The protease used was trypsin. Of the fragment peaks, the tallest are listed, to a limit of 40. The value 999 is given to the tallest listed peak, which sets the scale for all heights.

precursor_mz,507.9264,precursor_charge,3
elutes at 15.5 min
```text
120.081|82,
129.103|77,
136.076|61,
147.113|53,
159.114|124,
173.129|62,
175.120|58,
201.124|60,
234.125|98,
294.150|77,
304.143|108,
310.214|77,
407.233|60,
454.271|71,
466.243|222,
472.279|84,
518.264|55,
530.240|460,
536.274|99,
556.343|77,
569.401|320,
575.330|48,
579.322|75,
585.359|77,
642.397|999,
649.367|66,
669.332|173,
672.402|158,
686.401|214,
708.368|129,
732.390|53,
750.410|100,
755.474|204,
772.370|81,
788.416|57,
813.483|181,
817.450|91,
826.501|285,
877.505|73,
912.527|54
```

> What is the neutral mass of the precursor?
1520.757 Da, i.e. (m/z − 1.00728) × 3.

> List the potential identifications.
RM[Oxidation]PELETLEIM[Oxidation]K [almost certain, 99%]

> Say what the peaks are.
  147.113 y1
  294.150 y2
  407.233 y3
  536.274 y4
  649.367 y5
  750.410 y6
  304.143 b2
  530.240 b4
  772.370 b6
  129.103 y1-H2O
  472.279 y4-CH4SO
  518.264 y4-H2O
  585.359 y5-CH4SO
  732.390 y6-H2O
  466.243 b4-CH4SO
  579.322 b5-CH4SO
  708.368 b6-CH4SO

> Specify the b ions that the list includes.
b2, b4 and b6.

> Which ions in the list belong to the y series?
y1, y2, y3, y4, y5 and y6.

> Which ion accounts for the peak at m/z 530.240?
What appears at m/z 530.240 is b4, namely the first 4 residues (RMPE), charge 1+.

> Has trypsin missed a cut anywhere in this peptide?
Missed cleavage count: 1; located after R1.